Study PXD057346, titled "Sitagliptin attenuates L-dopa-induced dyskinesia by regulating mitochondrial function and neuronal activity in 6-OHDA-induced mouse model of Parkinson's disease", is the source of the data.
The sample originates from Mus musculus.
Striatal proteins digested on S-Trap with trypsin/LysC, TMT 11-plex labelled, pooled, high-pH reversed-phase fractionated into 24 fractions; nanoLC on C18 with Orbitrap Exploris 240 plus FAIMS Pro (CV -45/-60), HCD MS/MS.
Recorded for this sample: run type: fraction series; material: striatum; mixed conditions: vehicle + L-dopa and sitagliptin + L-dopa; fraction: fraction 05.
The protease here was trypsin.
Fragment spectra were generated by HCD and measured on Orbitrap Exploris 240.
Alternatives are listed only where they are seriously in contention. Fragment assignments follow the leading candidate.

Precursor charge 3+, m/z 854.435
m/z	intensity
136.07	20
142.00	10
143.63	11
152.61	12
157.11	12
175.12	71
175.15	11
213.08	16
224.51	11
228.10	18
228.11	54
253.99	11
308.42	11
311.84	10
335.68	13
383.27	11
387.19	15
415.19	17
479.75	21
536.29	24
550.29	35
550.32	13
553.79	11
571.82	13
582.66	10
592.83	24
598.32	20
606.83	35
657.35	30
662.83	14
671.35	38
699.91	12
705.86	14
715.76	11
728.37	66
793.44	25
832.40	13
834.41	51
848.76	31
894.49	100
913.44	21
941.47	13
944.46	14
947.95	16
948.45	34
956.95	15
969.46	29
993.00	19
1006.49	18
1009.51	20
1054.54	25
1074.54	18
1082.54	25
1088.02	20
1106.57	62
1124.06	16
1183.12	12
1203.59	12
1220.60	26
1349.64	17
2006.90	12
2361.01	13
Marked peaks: 175.12 -> y1; 550.32 -> y4; 793.44 -> y7; 894.49 -> y8; 1009.51 -> y9; 1106.57 -> y10; 553.79 -> y10^2; 1220.60 -> y11; 1349.64 -> y12; 415.19 -> b3; 335.68 -> b5^2; 550.29 -> b10^2; 606.83 -> b11^2; 671.35 -> b12^2; 728.37 -> b13^2; 834.41 -> b15^2; 913.44 -> b17^2; 956.95 -> b18^2; 1006.49 -> b19^2; 1088.02 -> b20^2; 157.11 -> y1-18; 1203.59 -> y11-17; 969.46 -> b9-17; 1082.54 -> b10-17; 598.32 -> b11-17^2; 662.83 -> b12-17^2; 947.95 -> b18-18^2; 948.45 -> b18-17^2; 387.19 -> a3; 848.76 -> p-17^3; 213.08 -> internal PD; 136.07 -> imm(Y)
Match: REEVRGTSALLENPDTGSVYVLR 0.99
Modified residues: none
Molecular formula: C109H181N33O38
Bonds covered: 14 of 22
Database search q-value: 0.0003
Species: Mus musculus
Measured neutral mass: 2560.283 Da